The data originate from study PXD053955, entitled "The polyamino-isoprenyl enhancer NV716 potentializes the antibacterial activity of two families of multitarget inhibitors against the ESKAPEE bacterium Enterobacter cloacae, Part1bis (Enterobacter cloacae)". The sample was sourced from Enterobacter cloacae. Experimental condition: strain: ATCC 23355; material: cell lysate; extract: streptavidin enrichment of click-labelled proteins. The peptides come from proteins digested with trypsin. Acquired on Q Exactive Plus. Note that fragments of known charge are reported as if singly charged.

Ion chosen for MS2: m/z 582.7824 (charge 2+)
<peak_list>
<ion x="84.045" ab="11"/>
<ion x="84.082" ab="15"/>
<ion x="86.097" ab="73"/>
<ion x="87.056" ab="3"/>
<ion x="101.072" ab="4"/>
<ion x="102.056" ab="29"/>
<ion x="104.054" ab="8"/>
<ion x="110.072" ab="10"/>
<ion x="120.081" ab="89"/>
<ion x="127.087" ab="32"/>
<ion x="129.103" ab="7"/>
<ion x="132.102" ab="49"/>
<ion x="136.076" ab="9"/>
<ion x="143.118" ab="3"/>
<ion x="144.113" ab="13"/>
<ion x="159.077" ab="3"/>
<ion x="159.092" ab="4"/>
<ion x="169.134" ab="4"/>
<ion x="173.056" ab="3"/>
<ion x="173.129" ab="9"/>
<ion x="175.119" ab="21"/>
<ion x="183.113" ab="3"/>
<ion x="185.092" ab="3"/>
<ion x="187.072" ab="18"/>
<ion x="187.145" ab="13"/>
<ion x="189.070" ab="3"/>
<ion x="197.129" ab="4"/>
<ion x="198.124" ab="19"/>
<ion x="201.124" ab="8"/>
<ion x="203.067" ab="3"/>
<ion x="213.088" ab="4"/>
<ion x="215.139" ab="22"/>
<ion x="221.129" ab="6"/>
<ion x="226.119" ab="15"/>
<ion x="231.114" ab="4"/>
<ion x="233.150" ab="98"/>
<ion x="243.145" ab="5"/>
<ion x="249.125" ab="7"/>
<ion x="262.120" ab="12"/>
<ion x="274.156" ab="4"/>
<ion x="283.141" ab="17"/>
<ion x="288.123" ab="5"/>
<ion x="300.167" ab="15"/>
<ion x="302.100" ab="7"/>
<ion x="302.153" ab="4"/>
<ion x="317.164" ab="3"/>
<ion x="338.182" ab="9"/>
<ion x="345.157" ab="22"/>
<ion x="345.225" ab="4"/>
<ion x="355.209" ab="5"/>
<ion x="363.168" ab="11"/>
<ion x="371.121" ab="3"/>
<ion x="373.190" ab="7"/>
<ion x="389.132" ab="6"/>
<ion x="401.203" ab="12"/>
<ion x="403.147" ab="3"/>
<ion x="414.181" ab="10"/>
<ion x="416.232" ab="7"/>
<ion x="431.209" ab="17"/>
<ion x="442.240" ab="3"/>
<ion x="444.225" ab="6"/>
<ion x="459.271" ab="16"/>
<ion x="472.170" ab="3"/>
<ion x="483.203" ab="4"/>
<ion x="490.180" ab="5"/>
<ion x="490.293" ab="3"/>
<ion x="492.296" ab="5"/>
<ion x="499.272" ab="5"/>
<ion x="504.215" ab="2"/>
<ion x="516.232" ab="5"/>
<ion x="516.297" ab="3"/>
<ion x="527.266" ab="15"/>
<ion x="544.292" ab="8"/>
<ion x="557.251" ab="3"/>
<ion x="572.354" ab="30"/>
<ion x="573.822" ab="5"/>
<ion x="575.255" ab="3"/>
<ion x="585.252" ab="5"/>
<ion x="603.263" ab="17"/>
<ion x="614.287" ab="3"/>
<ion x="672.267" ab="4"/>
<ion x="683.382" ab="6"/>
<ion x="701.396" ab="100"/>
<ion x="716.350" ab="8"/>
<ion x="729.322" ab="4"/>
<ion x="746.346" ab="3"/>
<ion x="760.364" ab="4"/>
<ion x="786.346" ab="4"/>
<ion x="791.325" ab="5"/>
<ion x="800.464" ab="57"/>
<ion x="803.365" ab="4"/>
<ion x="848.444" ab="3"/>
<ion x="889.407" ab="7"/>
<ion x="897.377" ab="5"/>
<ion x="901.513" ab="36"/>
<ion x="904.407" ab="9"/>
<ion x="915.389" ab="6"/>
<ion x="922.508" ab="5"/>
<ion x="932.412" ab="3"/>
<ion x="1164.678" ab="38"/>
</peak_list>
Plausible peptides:
1. K[Carbamyl]AGMLSDGETL | 0.85
2. [Carbamyl]-KAGMLSDGETL | 0.05
Formula: C47H81N13O19S | Calculated mass: 1163.5492 Da | Precursor mass error: +0.9 ppm | Intensity explained: 40% | Cleavages seen: 8 of 10 | Source protein: Putative 4-hydroxy-4-methyl-2-oxoglutarate aldolase (HWQ14_06315, A0A7H8UD24) | Location: 220-230 | Species: Enterobacter cloacae | Measured neutral mass: 1163.550 Da | Residues the ladder does not order: K1-A2, S6-D7
Ion assignments (best match):
immonium E-18 84.045
immonium L/I 86.097
immonium E 102.056
immonium M 104.054
y_1 132.102
a_1 144.113
y_2-18 215.139
b_2-17 226.119
y_2 233.150
b_2 243.145
b_3-17 283.141
b_3 300.167
DGE internal 302.100
GML internal 302.153
AGML internal 373.190
SDGE internal 389.132
y_4-18 401.203
DGET internal 403.147
b_4-17 414.181
b_4 431.209
y_5-18 516.232
a_5 516.297
b_5-17 527.266
b_5 544.292
y_6-18 603.263
y_7-18 716.350
b_7-17 729.322
b_7 746.346
b_8-17 786.346
b_8 803.365
y_9-18 904.407
b_9-17 915.389
b_9 932.412